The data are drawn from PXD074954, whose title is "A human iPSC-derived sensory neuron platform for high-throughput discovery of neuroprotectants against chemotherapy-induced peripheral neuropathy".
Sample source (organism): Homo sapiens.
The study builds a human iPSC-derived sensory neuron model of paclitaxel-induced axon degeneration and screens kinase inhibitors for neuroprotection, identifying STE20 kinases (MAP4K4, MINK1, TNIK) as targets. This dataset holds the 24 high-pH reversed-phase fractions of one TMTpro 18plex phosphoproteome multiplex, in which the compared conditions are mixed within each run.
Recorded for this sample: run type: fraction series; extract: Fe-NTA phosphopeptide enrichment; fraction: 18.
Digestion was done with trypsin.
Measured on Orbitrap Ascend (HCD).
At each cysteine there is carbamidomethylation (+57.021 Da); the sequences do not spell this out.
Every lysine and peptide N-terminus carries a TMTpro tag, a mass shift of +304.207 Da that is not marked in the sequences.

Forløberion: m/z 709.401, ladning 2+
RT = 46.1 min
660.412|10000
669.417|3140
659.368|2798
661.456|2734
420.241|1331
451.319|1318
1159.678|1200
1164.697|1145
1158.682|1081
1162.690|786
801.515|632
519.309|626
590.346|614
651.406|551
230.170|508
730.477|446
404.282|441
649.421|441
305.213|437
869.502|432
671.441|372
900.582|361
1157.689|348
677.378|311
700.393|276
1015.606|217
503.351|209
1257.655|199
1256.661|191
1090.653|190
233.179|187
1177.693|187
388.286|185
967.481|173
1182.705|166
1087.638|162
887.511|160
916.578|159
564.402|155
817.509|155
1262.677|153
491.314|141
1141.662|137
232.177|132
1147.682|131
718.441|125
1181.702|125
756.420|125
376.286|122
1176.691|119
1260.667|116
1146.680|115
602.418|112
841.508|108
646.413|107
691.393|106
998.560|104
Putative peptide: DVAS[Phospho]PLK
Confidence: secure, 99%
PTMs: phosphorylation on S4; Elemental formula: C48[13C]14H107N10[15N]4O20P; Backbone bonds with an ion: 6 of 6; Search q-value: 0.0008; From protein: Nucleoporin NUP188 (NUP188, Q5SRE5); Residues: 66-72; Species: Homo sapiens
Peak labels: y1 +K at 451.32; y2 +L at 564.40; y3 +P at 661.46; y6 +VAS[Phospho] at 998.56; b1 +D at 420.24; b2 +V at 519.31; b3 +A at 590.35; b6 +S[Phospho]PL at 967.48; y4-H3PO4 at 730.48; y5-H3PO4 at 801.52; y6-H3PO4 at 900.58; b4-H3PO4 at 659.37; b5-H3PO4 at 756.42; b6-H3PO4 at 869.50; a2 at 491.31; parent-H3PO4++ at 660.41; parent-H2O++ at 700.39; cleaved tag at 305.21